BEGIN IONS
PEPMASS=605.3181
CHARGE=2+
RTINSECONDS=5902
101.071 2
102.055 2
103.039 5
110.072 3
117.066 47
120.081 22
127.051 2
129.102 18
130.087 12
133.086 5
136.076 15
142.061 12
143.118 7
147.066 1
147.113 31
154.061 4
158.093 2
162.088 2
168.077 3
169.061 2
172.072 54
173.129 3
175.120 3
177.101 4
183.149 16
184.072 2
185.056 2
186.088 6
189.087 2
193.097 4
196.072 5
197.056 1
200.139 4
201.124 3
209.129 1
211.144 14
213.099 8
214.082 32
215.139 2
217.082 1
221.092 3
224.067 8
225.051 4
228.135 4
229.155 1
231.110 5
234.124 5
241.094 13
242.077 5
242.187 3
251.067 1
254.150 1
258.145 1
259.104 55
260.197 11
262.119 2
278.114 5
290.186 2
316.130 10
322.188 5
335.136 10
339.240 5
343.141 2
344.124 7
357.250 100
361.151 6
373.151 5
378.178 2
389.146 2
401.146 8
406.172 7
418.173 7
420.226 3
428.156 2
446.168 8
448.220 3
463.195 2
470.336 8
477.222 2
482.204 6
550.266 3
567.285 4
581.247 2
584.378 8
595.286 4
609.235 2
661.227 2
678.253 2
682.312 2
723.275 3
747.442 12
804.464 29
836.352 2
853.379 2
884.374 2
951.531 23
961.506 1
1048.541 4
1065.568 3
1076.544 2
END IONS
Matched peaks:
147.113,y1+
260.197,y2+
357.250,y3+
470.336,y4+
584.378,y5+
747.442,y6+
804.464,y7+
951.531,y8+
1065.568,y9+
259.104,b2+
406.172,b3+
463.195,b4+
853.379,b7+
129.102,y1-H2O+
130.087,y1-NH3+
242.187,y2-H2O+
339.240,y3-H2O+
1048.541,y9-NH3+
241.094,b2-H2O+
242.077,b2-NH3+
389.146,b3-NH3+
446.168,b4-NH3+
609.235,b5-NH3+
723.275,b6-NH3+
836.352,b7-NH3+
117.066,a1+
231.110,a2+
378.178,a3+
183.149,IP-CO internal
193.097,GY-CO internal
200.139,NI-CO internal
211.144,IP internal
221.092,GY internal
228.135,NI internal
234.124,NF-CO internal
262.119,NF internal
278.114,YN internal
335.136,GYN internal
448.220,GYNI internal
482.204,NFGY internal
120.081,imm. F
136.076,imm. Y
Candidate: [Carbamidomethyl]-SNFGYNIPLK
Conf.: more likely than not, 70%

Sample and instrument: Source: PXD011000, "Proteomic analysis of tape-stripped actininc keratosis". The sample is from Homo sapiens. Sample conditions: material: skin stratum corneum (tape strip); clinical group: actinic keratosis lesion. Proteins were proteolysed with trypsin. Instrument used: Q Exactive. Fragmentation used: HCD.